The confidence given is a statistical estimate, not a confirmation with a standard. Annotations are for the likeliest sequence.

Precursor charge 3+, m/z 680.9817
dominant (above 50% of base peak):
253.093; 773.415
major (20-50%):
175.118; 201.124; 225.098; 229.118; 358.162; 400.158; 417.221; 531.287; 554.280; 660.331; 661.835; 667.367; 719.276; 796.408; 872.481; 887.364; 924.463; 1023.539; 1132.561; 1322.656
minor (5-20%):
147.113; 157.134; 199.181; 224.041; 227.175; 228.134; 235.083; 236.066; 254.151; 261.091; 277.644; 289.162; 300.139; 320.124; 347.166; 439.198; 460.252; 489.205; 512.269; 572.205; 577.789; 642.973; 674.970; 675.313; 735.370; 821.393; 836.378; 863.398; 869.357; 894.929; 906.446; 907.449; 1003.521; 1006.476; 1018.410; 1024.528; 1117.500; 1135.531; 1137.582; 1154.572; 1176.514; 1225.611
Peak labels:
m/z 175.118: y1+
m/z 225.098: a2+
m/z 228.134: internal VQ
m/z 235.083: b2-H2O+
m/z 253.093: b2+
m/z 277.644: y5++
m/z 289.162: y3+
m/z 300.139: internal PAM
m/z 320.124: internal FGD
m/z 400.158: b3+
m/z 417.221: y4+
m/z 512.269: y9++
m/z 554.280: y5+
m/z 572.205: b5+
m/z 577.789: y10++
m/z 661.835: y12++
m/z 667.367: y6+
m/z 675.313: p-NH3+++
m/z 719.276: b6+
m/z 735.370: y13++
m/z 796.408: y7+
m/z 821.393: y15++
m/z 869.357: b8-H2O+
m/z 887.364: b8+
m/z 894.929: y16++
m/z 906.446: y8-H2O+
m/z 924.463: y8+
m/z 1018.410: b9+
m/z 1023.539: y9+
m/z 1154.572: y10+
m/z 1225.611: y11+
m/z 1322.656: y12+
Best hit: DHFGDFPAMVQELHQGGR (99%)
PTMs: none
Formula: C89H129N27O27S
Precursor error: -1.9 ppm
Intensity explained: 58%
Cleavages seen: 14 of 17
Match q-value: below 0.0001
Source protein: Lysosomal alpha-glucosidase (GAA, Q9MYM4)
Organism: Bos taurus
Observed mass: 2039.923 Da
Probably co-isolated: VEEMVLEAIGDR [z=2] - b2+ 229.118, y3+ 347.166, b3+ 358.162, y4+ 460.252, b4+ 489.205, y5+ 531.287, y6+ 660.331, y7+ 773.415, y8+ 872.481, y9+ 1003.521, y10+ 1132.561

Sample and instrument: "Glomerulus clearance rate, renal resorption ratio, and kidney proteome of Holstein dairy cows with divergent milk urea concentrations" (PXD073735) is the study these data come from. Derived from Bos taurus. Conditions of this sample: strain: German Holstein; material: kidney cortex and medulla; medium: total mixed ration, 15% crude protein. The digesting enzyme was trypsin. Acquisition was done on Q Exactive HF.